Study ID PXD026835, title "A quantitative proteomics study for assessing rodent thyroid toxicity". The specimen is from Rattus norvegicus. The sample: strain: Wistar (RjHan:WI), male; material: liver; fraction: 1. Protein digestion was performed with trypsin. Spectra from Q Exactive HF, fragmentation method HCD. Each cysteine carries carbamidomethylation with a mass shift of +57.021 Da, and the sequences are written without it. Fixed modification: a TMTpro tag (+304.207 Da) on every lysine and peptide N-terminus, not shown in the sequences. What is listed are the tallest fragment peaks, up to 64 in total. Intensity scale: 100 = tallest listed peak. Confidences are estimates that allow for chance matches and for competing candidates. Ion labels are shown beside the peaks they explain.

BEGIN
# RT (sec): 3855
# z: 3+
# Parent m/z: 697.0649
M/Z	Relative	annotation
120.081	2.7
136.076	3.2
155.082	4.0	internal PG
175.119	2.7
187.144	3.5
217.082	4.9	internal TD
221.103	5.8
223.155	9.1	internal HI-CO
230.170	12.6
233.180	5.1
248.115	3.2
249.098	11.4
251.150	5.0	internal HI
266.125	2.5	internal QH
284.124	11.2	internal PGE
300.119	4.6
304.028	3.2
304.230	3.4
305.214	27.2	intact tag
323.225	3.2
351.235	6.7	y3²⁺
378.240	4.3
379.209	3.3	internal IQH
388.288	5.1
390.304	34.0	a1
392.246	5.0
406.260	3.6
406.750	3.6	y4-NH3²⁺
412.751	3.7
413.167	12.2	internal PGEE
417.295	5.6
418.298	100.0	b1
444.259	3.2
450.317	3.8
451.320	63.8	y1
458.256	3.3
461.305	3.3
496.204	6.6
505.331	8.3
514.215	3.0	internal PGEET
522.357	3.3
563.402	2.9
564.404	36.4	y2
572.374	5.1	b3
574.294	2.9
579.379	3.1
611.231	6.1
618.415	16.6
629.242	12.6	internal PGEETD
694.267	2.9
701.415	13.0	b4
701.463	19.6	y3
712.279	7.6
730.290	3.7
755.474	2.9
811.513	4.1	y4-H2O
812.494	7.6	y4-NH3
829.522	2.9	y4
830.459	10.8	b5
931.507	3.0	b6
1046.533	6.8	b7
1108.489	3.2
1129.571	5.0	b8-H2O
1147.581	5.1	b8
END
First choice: IPGEETDTIQHIK
Confidence in the match: 0.99
PTMs: only the fixed ones
Molecular formula: C80[13C]14H155N19[15N]4O29
Precursor mass error: +0.8 ppm
Matched intensity: 71%
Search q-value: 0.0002
From protein: Carnitine O-palmitoyltransferase 1, liver isoform (Cpt1a, P32198)
Protein's organism: Rattus norvegicus
Neutral mass: 2088.173 Da